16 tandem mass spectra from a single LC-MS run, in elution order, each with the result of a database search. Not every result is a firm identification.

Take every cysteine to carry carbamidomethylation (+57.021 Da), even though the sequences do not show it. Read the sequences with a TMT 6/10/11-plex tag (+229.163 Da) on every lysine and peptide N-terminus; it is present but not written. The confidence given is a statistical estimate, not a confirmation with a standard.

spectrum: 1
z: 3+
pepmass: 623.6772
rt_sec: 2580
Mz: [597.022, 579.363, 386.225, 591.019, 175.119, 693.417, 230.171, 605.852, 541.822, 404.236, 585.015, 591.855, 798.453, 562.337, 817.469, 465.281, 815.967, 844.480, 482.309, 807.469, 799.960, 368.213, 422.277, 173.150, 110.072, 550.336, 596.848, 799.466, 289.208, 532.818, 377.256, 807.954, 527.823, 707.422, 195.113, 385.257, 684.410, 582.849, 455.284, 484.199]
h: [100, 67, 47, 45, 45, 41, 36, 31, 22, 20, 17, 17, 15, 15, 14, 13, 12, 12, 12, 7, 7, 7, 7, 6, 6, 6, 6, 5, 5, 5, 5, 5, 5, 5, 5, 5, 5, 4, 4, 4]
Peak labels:
y1 +R	175.12
y3 +PI	385.26
y4 +P	482.31
y5 +P	579.36
y6 +Q	707.42
y7 +H	844.48
y10²⁺ +PSK	693.42
b2 +SS[Phospho]	484.20
y4-NH3	465.28
y5-NH3	562.34
y10-H2O²⁺	684.41
b2-H3PO4	386.23
b6-H3PO4²⁺	532.82
b7-H3PO4²⁺	596.85
a1	289.21
p-H3PO4³⁺	591.02
internal PP	195.11
internal PSKHQ	807.47
imm H	110.07
whole tag	230.17
Possible sequences:
* SS[Phospho]PSKHQPPPIR: 80%
* SSPS[Phospho]KHQPPPIR: 10%
* S[Phospho]SPSKHQPPPIR: 5%
The fragments leave the site open.
Species: Mus musculus

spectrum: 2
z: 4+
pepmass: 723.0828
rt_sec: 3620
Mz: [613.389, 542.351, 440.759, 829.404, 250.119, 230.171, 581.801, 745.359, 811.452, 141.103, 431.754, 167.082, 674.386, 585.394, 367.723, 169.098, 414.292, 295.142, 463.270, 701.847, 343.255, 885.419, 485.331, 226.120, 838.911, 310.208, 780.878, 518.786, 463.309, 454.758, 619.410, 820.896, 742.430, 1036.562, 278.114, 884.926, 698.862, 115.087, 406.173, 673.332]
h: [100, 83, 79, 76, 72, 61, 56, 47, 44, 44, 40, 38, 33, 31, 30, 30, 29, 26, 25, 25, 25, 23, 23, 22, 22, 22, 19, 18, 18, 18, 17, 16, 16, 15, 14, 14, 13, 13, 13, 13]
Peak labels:
y2 +SK	463.31
y3 +R	619.41
y3²⁺	310.21
y4²⁺ +D	367.72
y8²⁺	581.80
b1 +L	343.26
b2 +A	414.29
b3 +A	485.33
b4 +G	542.35
b5 +A	613.39
b6 +E	742.43
y10-H3PO4²⁺	673.33
y11-H3PO4²⁺	701.85
y12-H3PO4²⁺	745.36
y13-H3PO4²⁺	780.88
y14-H3PO4²⁺	829.40
b7-H3PO4	811.45
b9-H3PO4	1036.56
a5	585.39
internal PA-CO	141.10
internal PA	169.10
internal PQ	226.12
whole tag	230.17
Possible sequences:
* LAAGAES[Phospho]PQPASGNS[Phospho]PSEDDRSK: 95%
Species: Mus musculus

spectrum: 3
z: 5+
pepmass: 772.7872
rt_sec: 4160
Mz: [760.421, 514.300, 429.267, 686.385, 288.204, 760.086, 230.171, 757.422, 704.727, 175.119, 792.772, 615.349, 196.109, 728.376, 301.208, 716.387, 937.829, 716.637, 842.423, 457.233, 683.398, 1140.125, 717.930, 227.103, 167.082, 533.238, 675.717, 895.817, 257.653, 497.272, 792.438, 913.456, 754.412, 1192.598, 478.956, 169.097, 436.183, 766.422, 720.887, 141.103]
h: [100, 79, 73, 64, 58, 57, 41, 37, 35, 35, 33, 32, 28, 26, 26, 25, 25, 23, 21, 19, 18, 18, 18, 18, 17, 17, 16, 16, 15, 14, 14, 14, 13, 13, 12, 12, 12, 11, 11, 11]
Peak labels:
y1 +R	175.12
y2 +I	288.20
y4 +PE	514.30
y4²⁺	257.65
y5 +T	615.35
y6 +A	686.39
y7 +A	757.42
b1 +A	301.21
b2 +Q	429.27
b5 +PSD	728.38
b6 +N	842.42
b7 +A	913.46
b13³⁺	675.72
y4-NH3	497.27
y12-H3PO4	1192.60
internal AP-CO	141.10
internal AP	169.10
internal PE	227.10
whole tag	230.17
Possible sequences:
* AQPSDNAPEKGNKS[Phospho]PSPPPDGS[Phospho]PAATPEIR: 45%
* AQPSDNAPEKGNKSPS[Phospho]PPPDGS[Phospho]PAATPEIR: 40%
The fragments leave the site open.
Species: Mus musculus

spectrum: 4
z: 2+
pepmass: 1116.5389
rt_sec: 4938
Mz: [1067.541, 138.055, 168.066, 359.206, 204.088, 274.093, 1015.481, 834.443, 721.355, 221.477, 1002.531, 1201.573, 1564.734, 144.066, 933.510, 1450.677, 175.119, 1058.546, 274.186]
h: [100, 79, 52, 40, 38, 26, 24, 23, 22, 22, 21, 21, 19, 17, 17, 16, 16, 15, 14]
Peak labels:
y1 +R	175.12
y3 +PS	359.21
b5	721.36
b6 +I	834.44
b7 +V	933.51
y11-H3PO4	1015.48
y13-H3PO4	1201.57
b8-H2O	1002.53
p-H3PO4²⁺	1067.54
Possible sequences:
* TSSESIVSVPASSTSGS[Phospho]PSR: 60%
* TSSESIVSVPASS[Phospho]TSGSPSR: 10%
* TSSESIVSVPAS[Phospho]STSGSPSR: 10%
* TSSESIVSVPASSTS[Phospho]GSPSR: 10%
The fragments leave the site open.
Species: Mus musculus

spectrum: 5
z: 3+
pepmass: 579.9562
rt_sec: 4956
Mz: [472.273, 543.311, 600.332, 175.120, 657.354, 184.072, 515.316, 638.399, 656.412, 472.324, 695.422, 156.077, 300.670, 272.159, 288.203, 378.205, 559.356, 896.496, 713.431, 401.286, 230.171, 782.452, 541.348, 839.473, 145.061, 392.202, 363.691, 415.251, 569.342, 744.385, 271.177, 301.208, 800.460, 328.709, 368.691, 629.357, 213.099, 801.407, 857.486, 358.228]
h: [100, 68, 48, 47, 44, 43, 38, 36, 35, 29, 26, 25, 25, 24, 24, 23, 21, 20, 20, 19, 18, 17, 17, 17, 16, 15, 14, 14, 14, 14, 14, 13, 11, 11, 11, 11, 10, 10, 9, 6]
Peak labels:
y1 +R	175.12
y2 +L	288.20
y3 +I	401.29
y4 +A	472.32
y5 +S	559.36
y6 +P	656.41
y6²⁺	328.71
y7 +G	713.43
b1 +A	301.21
b2 +G	358.23
b3 +G	415.25
b4 +G	472.27
b5 +A	543.31
b6 +G	600.33
b7 +G	657.35
b8 +S	744.39
b9 +G	801.41
y2-NH3	271.18
y5-H2O	541.35
y6-H2O	638.40
y7-H2O	695.42
y8-H3PO4	782.45
y9-H3PO4	839.47
y10-H3PO4	896.50
a5	515.32
a7	629.36
internal GS	145.06
internal SAI	272.16
whole tag	230.17
Possible sequences:
* AGGGAGGSGGS[Phospho]GPSAILR: 95%
Species: Mus musculus

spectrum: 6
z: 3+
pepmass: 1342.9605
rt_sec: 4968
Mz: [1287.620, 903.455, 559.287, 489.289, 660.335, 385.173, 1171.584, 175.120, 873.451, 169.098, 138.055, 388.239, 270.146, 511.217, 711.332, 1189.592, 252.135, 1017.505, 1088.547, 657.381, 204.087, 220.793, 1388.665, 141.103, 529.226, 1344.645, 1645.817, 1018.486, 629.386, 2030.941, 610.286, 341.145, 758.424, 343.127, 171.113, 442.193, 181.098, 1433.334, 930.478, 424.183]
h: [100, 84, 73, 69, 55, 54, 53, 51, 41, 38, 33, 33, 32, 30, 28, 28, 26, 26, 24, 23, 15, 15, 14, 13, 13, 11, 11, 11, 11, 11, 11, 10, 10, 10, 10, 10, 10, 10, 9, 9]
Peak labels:
y1 +R	175.12
y5	559.29
y6 +T	660.34
y9 +GSV	903.46
y10 +D	1018.49
y13 +PAT	1287.62
y14 +T	1388.67
y17 +GSI	1645.82
b2 +SA	388.24
b3 +T	489.29
b5 +PA	657.38
b6 +T	758.42
b7 +D	873.45
b8 +G	930.48
b9 +S	1017.51
b10 +A	1088.55
b11 +T	1189.59
b11-H2O	1171.58
a5	629.39
internal PA-CO	141.10
internal PA	169.10
internal ATP-H2O	252.14
internal ATP	270.15
internal PATD	385.17
internal PATDG	442.19
internal PATDGS	529.23
Possible sequences:
* SATPATDGSATPATDGSVT[Phospho]PATDGSITPATDGSVTPATDR: 45%
* SATPATDGSATPATDGS[Phospho]VTPATDGSITPATDGSVTPATDR: 15%
* SATPATDGSATPATDGSVTPAT[Phospho]DGSITPATDGSVTPATDR: 10%
* SATPATDGSATPAT[Phospho]DGSVTPATDGSITPATDGSVTPATDR: 10%
The fragments leave the site open.
Species: Mus musculus

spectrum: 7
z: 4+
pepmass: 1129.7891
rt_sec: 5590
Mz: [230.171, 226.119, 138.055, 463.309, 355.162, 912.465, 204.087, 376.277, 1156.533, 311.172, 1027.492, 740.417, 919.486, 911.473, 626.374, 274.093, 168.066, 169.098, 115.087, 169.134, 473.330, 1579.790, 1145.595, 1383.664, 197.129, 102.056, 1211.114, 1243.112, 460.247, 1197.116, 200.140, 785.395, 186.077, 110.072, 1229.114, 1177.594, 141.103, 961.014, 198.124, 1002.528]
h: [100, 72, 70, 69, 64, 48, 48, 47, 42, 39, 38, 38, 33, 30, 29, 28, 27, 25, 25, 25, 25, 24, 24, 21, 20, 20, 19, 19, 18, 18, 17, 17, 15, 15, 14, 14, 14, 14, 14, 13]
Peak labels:
y1 +K	376.28
y2 +S	463.31
y3 +Y	626.37
y4 +N	740.42
y6 +GD	912.47
y7 +D	1027.49
y8 +E	1156.53
y10 +NI	1383.66
y12 +PV	1579.79
b6-H3PO4	919.49
b6-H3PO4²⁺	460.25
b12-H3PO4²⁺	911.47
b13-H3PO4²⁺	961.01
b17-H3PO4²⁺	1177.59
b18-H3PO4²⁺	1243.11
internal PVN	311.17
internal PQE	355.16
imm E	102.06
whole tag	230.17
Possible sequences:
* RYVSS[Phospho]DGTEKEEVTM[Oxidation]QGMPQEPVNIEDGDNYSK: 40%
* RYVS[Phospho]SDGTEKEEVTM[Oxidation]QGMPQEPVNIEDGDNYSK: 40%
* RYVS[Phospho]SDGTEKEEVTMQGM[Oxidation]PQEPVNIEDGDNYSK: 5%
The fragments leave the site open.
Species: Mus musculus

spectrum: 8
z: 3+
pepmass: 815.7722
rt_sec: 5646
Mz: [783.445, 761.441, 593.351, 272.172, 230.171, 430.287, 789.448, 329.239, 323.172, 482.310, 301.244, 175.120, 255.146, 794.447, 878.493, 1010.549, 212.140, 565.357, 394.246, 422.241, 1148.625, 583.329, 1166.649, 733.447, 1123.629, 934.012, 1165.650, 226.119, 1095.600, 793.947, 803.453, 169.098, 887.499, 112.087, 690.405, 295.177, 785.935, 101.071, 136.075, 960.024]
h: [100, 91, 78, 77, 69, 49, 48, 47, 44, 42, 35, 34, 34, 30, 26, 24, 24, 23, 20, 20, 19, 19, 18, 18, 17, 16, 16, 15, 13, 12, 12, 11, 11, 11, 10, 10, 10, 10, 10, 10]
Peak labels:
y1 +R	175.12
y2 +P	272.17
y4 +PI	482.31
b1 +V	329.24
b2 +T	430.29
b3 +Y	593.35
b4 +P	690.41
b5 +A	761.44
y2-NH3	255.15
y10-H3PO4²⁺	583.33
y14-H3PO4²⁺	793.95
b9-NH3	1165.65
a1	301.24
a3	565.36
a5	733.45
internal PA	169.10
internal PQ	226.12
internal PPQ	323.17
internal PPQV	422.24
imm Q	101.07
imm R-NH3	112.09
imm Y	136.08
whole tag	230.17
b9-NH3 13C	1166.65
Possible sequences:
* VTYPAPPQVPPTRYS[Phospho]PIPR: 90%
* VTYPAPPQVPPT[Phospho]RYSPIPR: 10%
The fragments leave the site open.
Species: Mus musculus

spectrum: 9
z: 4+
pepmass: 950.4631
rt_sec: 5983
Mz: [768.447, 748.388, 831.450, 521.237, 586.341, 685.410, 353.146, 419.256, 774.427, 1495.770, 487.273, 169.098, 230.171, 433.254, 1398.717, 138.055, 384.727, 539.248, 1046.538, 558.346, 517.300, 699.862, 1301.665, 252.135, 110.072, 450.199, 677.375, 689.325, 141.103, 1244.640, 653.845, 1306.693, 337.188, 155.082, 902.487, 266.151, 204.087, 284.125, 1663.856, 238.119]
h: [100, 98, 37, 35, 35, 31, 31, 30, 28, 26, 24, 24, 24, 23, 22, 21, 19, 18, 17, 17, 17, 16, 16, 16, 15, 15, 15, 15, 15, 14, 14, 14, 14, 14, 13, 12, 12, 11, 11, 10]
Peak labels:
y7	677.38
y8 +P	774.43
y9 +G	831.45
y10 +A	902.49
y12 +GS	1046.54
y14 +PT	1244.64
y15 +G	1301.67
y16 +P	1398.72
y16²⁺	699.86
y17 +P	1495.77
y17²⁺	748.39
y19 +PA	1663.86
b2 +EQ	487.27
b3 +V	586.34
b4 +V	685.41
b5-H3PO4	768.45
b11-H3PO4	1306.69
a3	558.35
internal PA-CO	141.10
internal PG	155.08
internal PA	169.10
internal PPG	252.14
internal PPA	266.15
internal PAD	284.13
internal PPAA	337.19
internal PPAASD	539.25
whole tag	230.17
Possible sequences:
* EQVVT[Phospho]PPAASDIPADS[Phospho]PAPAPPGPTGSAGPPGPPGPR: 90%
Species: Mus musculus

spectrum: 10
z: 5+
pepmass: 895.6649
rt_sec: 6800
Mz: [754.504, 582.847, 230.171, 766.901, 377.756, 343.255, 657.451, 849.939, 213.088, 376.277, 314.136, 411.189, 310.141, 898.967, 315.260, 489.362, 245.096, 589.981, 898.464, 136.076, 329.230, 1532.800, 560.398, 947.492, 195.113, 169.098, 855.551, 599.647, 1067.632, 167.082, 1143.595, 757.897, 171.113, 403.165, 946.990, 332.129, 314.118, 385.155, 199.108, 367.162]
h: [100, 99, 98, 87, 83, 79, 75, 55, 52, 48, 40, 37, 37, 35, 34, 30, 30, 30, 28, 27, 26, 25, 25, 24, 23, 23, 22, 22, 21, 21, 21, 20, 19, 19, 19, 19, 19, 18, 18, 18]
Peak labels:
y1 +K	376.28
y2 +L	489.36
y3 +A	560.40
y4 +P	657.45
y4²⁺	329.23
y5 +P	754.50
y5²⁺	377.76
y6 +T	855.55
y8 +PD	1067.63
y9²⁺ +P	582.85
b1 +I	343.26
b12	1532.80
b12²⁺	766.90
b12-H2O²⁺	757.90
b14-H3PO4²⁺	849.94
b15-H3PO4²⁺	898.46
b16-H3PO4²⁺	946.99
a1	315.26
internal PA	169.10
internal PT-CO	171.11
internal PP	195.11
internal PT	199.11
internal DP	213.09
internal PM[Oxidation]	245.10
internal PPD	310.14
internal PM[Oxidation]S-H2O	314.12
internal SPE	314.14
internal PM[Oxidation]S	332.13
internal PM[Oxidation]SA	403.17
internal PSPE	411.19
whole tag	230.17
b15-H3PO4²⁺ 13C	898.97
b16-H3PO4²⁺ 13C	947.49
Possible sequences:
* IPQEPRPSPEGDPS[Phospho]PPPPPTPM[Oxidation]SALVPDTPPDTPPALK: 85%
Species: Mus musculus

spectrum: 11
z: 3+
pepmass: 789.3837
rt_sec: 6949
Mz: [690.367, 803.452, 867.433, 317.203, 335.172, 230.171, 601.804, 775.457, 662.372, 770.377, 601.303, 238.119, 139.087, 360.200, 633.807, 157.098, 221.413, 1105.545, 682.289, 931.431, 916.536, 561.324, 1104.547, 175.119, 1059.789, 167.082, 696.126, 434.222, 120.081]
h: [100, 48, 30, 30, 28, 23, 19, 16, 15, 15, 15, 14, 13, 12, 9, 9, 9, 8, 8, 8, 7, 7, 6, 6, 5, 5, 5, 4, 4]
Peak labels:
y1 +R	175.12
y3 +GQ	360.20
y8	931.43
y12²⁺	682.29
b1 +S	317.20
b3 +PF	561.32
b4 +E	690.37
b5 +I	803.45
b6 +I	916.54
y7-CH4SO	770.38
y8-CH4SO	867.43
a4	662.37
a5	775.46
imm F	120.08
whole tag	230.17
Possible sequences:
* SPFEIISPPAS[Phospho]PPEM[Oxidation]TGQR: 75%
* SPFEIIS[Phospho]PPASPPEM[Oxidation]TGQR: 20%
The fragments leave the site open.
Species: Mus musculus

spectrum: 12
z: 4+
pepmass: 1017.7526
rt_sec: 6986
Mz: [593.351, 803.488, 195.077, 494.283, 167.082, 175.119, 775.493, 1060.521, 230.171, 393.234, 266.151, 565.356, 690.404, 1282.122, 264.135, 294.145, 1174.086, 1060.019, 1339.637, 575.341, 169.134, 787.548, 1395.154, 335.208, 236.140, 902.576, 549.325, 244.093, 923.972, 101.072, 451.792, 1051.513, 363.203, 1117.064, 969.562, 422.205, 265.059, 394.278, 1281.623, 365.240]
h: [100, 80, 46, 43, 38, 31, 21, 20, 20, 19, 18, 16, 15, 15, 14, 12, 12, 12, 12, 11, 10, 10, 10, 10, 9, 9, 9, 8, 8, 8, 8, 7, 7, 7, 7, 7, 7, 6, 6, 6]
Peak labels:
y1 +R	175.12
y4 +KVR	787.55
y4²⁺	394.28
y5 +D	902.58
y5²⁺	451.79
y17²⁺	1060.02
y21²⁺	1281.62
b1 +Y	393.23
b2 +T	494.28
b3 +V	593.35
b4 +P	690.40
b5 +L	803.49
y17-NH3²⁺	1051.51
b3-H2O	575.34
b7-H3PO4	969.56
a1	365.24
a3	565.36
a5	775.49
internal QD	244.09
internal PS[Phospho]	265.06
imm Q	101.07
whole tag	230.17
y17²⁺ 13C	1060.52
y21²⁺ 13C	1282.12
Possible sequences:
* YTVPLPS[Phospho]PVQDSENLSGESGSFYEGTDDKVRR: 85%
Species: Mus musculus

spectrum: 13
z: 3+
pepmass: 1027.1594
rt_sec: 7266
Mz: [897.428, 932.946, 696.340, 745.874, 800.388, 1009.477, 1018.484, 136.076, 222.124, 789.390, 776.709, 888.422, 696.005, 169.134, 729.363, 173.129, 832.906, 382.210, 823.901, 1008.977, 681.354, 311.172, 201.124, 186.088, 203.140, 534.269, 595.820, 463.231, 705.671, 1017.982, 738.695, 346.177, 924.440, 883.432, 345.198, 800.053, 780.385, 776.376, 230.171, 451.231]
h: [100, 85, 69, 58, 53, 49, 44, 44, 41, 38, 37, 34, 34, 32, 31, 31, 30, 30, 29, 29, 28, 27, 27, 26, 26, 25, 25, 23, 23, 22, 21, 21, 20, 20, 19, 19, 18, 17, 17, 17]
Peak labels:
y2 +LA	203.14
b1 +D	345.20
b6²⁺	595.82
b8²⁺ +GN	681.35
b9²⁺ +E	745.87
b10²⁺ +S	789.39
b11²⁺ +S	832.91
b12²⁺ +E	897.43
b13²⁺ +A	932.95
b10-H2O²⁺	780.39
b11-H2O²⁺	823.90
b12-H2O²⁺	888.42
b13-NH3²⁺	924.44
b15-H3PO4²⁺	1017.98
internal SL-CO	173.13
internal NA	186.09
internal SL	201.12
internal PVN	311.17
internal PVNA	382.21
imm Y	136.08
whole tag	230.17
b15-H3PO4²⁺ 13C	1018.48
Possible sequences:
* DKEETEGNESSEATS[Phospho]PVNAIYSLA: 50%
* DKEETEGNESSEATSPVNAIY[Phospho]SLA: 20%
* DKEETEGNESSEAT[Phospho]SPVNAIYSLA: 10%
The fragments leave the site open.
Species: Mus musculus

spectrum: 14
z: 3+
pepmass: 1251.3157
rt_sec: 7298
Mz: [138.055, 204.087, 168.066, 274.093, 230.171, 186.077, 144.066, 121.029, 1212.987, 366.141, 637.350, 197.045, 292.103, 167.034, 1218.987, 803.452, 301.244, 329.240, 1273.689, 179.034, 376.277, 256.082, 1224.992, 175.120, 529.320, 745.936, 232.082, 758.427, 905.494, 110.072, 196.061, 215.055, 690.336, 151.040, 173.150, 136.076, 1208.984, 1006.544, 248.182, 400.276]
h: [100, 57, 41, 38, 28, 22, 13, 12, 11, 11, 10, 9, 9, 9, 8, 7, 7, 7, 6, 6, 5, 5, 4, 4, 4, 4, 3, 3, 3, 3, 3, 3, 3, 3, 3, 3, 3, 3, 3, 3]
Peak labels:
y1 +R	175.12
y6	690.34
y9 +PKE	1273.69
y9²⁺	637.35
b1 +V	329.24
b2 +A	400.28
b3 +E	529.32
b5 +QT	758.43
b6 +F	905.49
b9²⁺ +IKD	745.94
b10²⁺ +D	803.45
a1	301.24
imm Y	136.08
whole tag	230.17
Possible sequences:
* VAEQTFIKDDYLETLSS[Phospho]PKECGLGQR: 70%
* VAEQTFIKDDY[Phospho]LETLSSPKECGLGQR: 10%
* VAEQTFIKDDYLETLS[Phospho]SPKECGLGQR: 5%
* VAEQTFIKDDYLET[Phospho]LSSPKECGLGQR: 5%
The fragments leave the site open.
Species: Mus musculus

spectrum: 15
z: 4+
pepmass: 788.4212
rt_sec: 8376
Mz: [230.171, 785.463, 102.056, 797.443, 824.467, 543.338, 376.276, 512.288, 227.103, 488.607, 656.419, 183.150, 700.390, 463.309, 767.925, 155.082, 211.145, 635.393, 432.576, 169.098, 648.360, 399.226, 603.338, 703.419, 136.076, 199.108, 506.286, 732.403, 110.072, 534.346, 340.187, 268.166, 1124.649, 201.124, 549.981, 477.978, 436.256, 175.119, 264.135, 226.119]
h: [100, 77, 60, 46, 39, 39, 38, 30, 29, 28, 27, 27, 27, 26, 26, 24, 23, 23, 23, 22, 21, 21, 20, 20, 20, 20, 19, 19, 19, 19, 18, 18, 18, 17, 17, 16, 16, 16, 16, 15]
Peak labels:
y1 +R	175.12
y4 +PPH	506.29
y5 +P	603.34
y6 +P	700.39
y7 +P	797.44
y7²⁺	399.23
b3 +ALE	543.34
b4 +L	656.42
b5 +E	785.46
b8 +PLE	1124.65
internal PGL	268.17
internal LEP	340.19
internal PPGLA	436.26
imm E	102.06
imm H	110.07
whole tag	230.17
Possible sequences:
* ALELEPLELEGSLAGS[Phospho]PPGLAPPPPPHR: 70%
* ALELEPLELEGS[Phospho]LAGSPPGLAPPPPPHR: 20%
The fragments leave the site open.
Species: Mus musculus

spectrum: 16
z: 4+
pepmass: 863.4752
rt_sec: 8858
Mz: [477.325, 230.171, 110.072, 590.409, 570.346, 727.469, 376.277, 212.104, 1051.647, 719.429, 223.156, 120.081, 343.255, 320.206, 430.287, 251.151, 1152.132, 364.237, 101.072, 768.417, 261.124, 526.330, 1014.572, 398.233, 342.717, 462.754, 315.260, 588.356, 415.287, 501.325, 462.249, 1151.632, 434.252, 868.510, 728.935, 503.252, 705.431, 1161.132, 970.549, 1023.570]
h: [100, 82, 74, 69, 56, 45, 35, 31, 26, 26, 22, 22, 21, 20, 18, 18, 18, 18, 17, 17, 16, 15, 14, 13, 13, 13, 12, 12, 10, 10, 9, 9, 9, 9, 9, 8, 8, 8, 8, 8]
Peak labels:
y1 +K	376.28
y2 +T	477.33
y3 +I	590.41
y4 +H	727.47
y4²⁺	364.24
y7 +PNL	1051.65
y7²⁺	526.33
b1 +L	343.26
b2 +S	430.29
b3 +A	501.33
b10²⁺	768.42
b4-H3PO4	570.35
b8-H3PO4	1023.57
b10-H3PO4²⁺	719.43
b14-H3PO4²⁺	970.55
b17-H3PO4²⁺	1151.63
a1	315.26
internal PN	212.10
internal LH-CO	223.16
internal LH	251.15
internal PY	261.12
internal GK	415.29
internal PNLH	462.25
internal PYLE	503.25
internal PQEVGK	868.51
imm Q	101.07
imm H	110.07
imm F	120.08
whole tag	230.17
b17-H3PO4²⁺ 13C	1152.13
Possible sequences:
* LSAS[Phospho]PQEVGKPYLESFQPNLHITK: 99%
Species: Mus musculus

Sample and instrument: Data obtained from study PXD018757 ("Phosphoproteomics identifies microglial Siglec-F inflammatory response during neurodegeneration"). Organism: Mus musculus. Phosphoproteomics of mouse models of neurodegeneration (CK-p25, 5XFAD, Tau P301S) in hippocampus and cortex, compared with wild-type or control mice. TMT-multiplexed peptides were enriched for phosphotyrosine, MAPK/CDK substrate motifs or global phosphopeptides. The sample: method: TMT labelled, phosphopeptide enrichment, LC-MS/MS. Cleavage enzyme: trypsin. Acquired with HCD fragmentation.